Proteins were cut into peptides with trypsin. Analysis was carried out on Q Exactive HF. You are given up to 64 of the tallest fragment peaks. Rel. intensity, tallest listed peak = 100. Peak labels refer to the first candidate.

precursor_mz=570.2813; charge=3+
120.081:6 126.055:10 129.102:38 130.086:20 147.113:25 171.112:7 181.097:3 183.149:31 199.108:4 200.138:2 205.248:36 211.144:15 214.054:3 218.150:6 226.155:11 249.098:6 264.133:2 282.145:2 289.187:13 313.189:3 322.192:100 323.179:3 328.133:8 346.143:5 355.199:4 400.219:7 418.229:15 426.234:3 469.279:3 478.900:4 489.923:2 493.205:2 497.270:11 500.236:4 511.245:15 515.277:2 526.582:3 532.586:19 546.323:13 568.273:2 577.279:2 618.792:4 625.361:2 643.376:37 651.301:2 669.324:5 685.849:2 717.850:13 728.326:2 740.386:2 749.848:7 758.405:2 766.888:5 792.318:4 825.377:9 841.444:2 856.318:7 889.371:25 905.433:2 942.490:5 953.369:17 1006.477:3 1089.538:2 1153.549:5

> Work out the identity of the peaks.
m/z 120.081: immonium F
m/z 129.102: y1-H2O
m/z 130.086: y1-NH3
m/z 147.113: y1
m/z 171.112: int PT-CO
m/z 181.097: int PT-H2O
m/z 183.149: a2
m/z 199.108: int PT
m/z 200.138: y2-H2O
m/z 211.144: b2
m/z 218.150: y2
m/z 226.155: int PK
m/z 289.187: y3
m/z 313.189: y6-H2O++
m/z 322.192: y6++
m/z 328.133: int PTM(ox)-H2O
m/z 346.143: int PTM(ox)
m/z 355.199: int PKE
m/z 400.219: y4-H2O
m/z 418.229: y4
m/z 426.234: int PKEA
m/z 497.270: int PKEAA
m/z 500.236: y13+++
m/z 532.586: y14+++
m/z 546.323: y5
m/z 568.273: y10-H2O++
m/z 577.279: y10++
m/z 625.361: y6-H2O
m/z 643.376: y6
m/z 717.850: y13-CH4SO++
m/z 740.386: y7-H2O
m/z 749.848: y13++
m/z 758.405: y7
m/z 841.444: y8-CH4SO
m/z 905.433: y8
m/z 942.490: y9-CH4SO
m/z 1006.477: y9
m/z 1153.549: y10

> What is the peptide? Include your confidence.
IPPTM(ox)FTM(ox)DPKEAAK (0.99)